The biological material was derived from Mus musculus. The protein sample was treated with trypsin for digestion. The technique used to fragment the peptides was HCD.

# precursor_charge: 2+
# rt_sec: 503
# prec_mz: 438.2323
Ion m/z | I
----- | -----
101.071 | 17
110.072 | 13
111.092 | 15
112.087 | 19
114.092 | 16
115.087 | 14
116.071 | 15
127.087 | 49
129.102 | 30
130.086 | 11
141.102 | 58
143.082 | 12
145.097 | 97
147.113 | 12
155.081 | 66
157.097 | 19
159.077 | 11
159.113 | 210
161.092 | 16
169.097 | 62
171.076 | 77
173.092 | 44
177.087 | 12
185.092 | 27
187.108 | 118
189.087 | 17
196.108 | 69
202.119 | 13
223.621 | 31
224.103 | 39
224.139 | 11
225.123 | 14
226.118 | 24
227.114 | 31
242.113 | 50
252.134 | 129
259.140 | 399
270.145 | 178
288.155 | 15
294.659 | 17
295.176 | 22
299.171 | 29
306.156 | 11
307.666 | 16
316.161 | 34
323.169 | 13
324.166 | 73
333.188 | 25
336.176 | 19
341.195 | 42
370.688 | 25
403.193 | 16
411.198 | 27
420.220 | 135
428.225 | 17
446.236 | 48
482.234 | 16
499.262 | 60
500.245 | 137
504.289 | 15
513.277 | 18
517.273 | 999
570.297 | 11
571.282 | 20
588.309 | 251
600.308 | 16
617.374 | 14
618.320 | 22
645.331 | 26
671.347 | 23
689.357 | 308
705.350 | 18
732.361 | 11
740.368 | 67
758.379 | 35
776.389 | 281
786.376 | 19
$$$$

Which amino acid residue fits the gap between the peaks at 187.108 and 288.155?
A gap of 101.047 fits threonine (T), residue mass 101.048.

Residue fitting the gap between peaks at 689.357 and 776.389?
A residue mass of 87.032, that of serine (S), matches the observed gap of 87.032.

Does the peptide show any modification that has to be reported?
No, nothing to report.

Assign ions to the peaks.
{"177.087": "y2", "333.188": "y3", "420.220": "y4", "517.273": "y5", "259.140": "y5^2", "588.309": "y6", "294.659": "y6^2", "689.357": "y7", "776.389": "y8", "187.108": "b2", "288.155": "b3", "159.077": "y2-H2O", "316.161": "y3-NH3", "403.193": "y4-NH3", "499.262": "y5-H2O", "500.245": "y5-NH3", "570.297": "y6-H2O", "571.282": "y6-NH3", "671.347": "y7-H2O", "336.176": "y7-H2O^2", "758.379": "y8-H2O", "169.097": "b2-H2O", "270.145": "b3-H2O", "159.113": "a2", "145.097": "int TA-CO", "155.081": "int TA-H2O", "157.097": "int PS-CO", "161.092": "int ST-CO", "171.076": "int ST-H2O", "173.092": "int TA", "185.092": "int PS", "189.087": "int ST", "341.195": "int PSR", "428.225": "int PSRS", "112.087": "imm(R-NH3)"}

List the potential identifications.
VSTAPSRSA (almost certain, 99%)

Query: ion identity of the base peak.
Ion: y5. m/z: 517.273. Corresponds to the last 5 residues (PSRSA), charge 1+.

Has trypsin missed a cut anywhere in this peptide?
Cleavage was missed after R7, for a total of 1.

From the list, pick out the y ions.
y2, y3, y4, y5, y6, y7 and y8.

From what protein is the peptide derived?
Mucin-13 (Muc13, P19467), residues 328 to 336.